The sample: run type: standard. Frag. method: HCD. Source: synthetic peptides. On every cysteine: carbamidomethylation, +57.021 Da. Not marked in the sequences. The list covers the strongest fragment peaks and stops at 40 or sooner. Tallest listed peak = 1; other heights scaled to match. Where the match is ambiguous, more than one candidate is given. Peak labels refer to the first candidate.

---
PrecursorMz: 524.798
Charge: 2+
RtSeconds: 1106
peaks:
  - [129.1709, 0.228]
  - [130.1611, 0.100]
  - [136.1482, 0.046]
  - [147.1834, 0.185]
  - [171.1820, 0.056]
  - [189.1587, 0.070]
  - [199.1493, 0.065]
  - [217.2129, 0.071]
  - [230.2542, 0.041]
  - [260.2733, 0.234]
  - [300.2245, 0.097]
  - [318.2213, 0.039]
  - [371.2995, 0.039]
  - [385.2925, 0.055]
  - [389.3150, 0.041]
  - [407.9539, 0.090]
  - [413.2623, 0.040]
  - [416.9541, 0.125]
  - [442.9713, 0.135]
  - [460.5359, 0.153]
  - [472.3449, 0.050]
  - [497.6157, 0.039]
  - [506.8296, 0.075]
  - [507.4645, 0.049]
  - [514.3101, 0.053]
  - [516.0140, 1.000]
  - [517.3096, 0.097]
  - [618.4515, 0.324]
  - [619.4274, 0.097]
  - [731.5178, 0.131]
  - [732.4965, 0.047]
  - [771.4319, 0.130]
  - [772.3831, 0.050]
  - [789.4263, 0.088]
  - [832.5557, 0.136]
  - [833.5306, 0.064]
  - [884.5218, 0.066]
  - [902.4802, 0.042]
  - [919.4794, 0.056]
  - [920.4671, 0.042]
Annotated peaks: b8 = 902.4802, b7-NH3 = 772.3831
Candidate: ESTITKEIK
Reliability: toss-up